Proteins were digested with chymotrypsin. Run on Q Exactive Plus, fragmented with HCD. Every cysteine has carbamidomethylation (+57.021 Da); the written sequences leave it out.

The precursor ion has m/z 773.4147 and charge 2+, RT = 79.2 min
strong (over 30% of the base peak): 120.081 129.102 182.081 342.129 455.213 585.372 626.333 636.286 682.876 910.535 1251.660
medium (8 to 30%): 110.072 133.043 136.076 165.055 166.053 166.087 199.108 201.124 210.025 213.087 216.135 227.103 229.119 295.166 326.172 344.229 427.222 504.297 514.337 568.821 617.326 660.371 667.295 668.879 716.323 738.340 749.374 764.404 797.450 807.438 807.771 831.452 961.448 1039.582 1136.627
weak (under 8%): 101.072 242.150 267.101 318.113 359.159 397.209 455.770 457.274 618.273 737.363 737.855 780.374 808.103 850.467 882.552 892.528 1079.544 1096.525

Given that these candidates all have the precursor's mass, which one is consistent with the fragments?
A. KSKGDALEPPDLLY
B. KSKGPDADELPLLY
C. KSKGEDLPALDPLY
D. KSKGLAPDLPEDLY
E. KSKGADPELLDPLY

Choice D (KSKGLAPDLPEDLY).

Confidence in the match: 99%
Fragment matches: 182.081 = y1+ +Y | 295.166 = y2+ +L | 636.286 = y5+ +PED | 749.374 = y6+ +L | 961.448 = y8+ +PD | 216.135 = b2+ +KS | 344.229 = b3+ +K | 514.337 = b5+ +GL | 585.372 = b6+ +A | 797.450 = b8+ +PD | 910.535 = b9+ +L | 455.770 = b9++ | 504.297 = b10++ +P | 1136.627 = b11+ +E | 568.821 = b11++ | 1251.660 = b12+ +D | 626.333 = b12++ | 682.876 = b13++ +L | 618.273 = y5-H2O+ | 199.108 = b2-NH3+ | 892.528 = b9-H2O+ | 617.326 = b12-H2O++ | 764.404 = precursor-H2O++ | 201.124 = DL-CO internal | 213.087 = PD internal | 227.103 = PE internal | 229.119 = DL internal | 242.150 = GLA internal | 326.172 = PDL internal | 342.129 = PED internal | 397.209 = LAPD internal | 455.213 = DLPE internal | 667.295 = PDLPED internal | 136.076 = immonium Y